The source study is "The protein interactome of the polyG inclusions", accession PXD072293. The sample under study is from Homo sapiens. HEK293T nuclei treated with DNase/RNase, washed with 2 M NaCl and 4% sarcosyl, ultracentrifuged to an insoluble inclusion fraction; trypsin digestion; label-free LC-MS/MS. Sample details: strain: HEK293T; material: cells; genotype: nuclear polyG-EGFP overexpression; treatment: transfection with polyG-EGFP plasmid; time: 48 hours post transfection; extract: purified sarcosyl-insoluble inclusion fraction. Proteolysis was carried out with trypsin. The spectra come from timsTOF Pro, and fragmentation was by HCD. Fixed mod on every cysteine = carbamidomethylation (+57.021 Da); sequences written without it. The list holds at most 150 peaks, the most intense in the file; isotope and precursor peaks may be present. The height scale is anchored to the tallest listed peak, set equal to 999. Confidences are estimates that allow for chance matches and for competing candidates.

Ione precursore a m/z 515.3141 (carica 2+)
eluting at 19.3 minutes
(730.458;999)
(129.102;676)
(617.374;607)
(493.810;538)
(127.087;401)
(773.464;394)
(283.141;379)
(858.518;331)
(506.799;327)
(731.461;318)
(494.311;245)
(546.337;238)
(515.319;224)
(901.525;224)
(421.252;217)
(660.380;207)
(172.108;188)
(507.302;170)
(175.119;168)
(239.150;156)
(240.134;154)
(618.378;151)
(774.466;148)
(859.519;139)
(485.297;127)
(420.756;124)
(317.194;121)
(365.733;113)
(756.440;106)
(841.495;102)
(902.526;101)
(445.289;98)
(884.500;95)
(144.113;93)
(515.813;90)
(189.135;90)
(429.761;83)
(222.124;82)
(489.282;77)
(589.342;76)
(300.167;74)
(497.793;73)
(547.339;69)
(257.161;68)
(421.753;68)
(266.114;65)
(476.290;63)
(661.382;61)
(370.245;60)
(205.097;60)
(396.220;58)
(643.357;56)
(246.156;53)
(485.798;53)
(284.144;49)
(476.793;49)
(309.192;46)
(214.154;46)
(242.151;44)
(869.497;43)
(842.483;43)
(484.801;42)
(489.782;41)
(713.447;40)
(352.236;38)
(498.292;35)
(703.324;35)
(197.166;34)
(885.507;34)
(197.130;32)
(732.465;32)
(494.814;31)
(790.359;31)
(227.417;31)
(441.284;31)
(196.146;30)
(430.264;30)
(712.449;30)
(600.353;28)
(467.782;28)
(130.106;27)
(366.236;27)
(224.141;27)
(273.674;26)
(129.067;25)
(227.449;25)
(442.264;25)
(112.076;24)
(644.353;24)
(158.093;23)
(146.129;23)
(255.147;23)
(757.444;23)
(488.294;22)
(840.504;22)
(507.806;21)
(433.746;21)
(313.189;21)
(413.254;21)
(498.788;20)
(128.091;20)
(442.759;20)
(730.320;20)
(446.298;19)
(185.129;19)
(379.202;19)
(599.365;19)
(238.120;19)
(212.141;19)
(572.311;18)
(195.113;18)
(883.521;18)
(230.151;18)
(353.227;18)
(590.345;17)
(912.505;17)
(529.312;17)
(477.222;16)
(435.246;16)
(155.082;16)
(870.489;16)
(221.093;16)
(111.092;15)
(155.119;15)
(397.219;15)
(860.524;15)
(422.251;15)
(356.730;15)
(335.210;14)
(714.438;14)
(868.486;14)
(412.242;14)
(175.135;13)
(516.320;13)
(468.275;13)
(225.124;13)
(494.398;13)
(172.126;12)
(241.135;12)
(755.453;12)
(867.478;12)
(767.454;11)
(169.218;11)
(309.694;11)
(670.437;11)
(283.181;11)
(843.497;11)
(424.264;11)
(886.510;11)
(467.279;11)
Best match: KQRIEISR, about even or KQIREISR, about even
These differ by one swap of neighbours.
Assignments (first sequence):
* 175.12 = y1
* 773.46 = y6
* 901.53 = y7
* 257.16 = b2
* 158.09 = y1-NH3
* 755.45 = y6-H2O
* 756.44 = y6-NH3
* 883.52 = y7-H2O
* 884.50 = y7-NH3
* 442.26 = y7-H2O²⁺
* 239.15 = b2-H2O
* 240.13 = b2-NH3
* 506.80 = precursor-NH3²⁺
* 241.14 = b2-NH3 iso1
* 507.30 = precursor-NH3²⁺ iso1
* 507.81 = precursor-NH3²⁺ iso2
* 757.44 = y6-NH3 iso1
* 774.47 = y6 iso1
* 885.51 = y7-NH3 iso1
* 886.51 = y7-NH3 iso2
* 902.53 = y7 iso1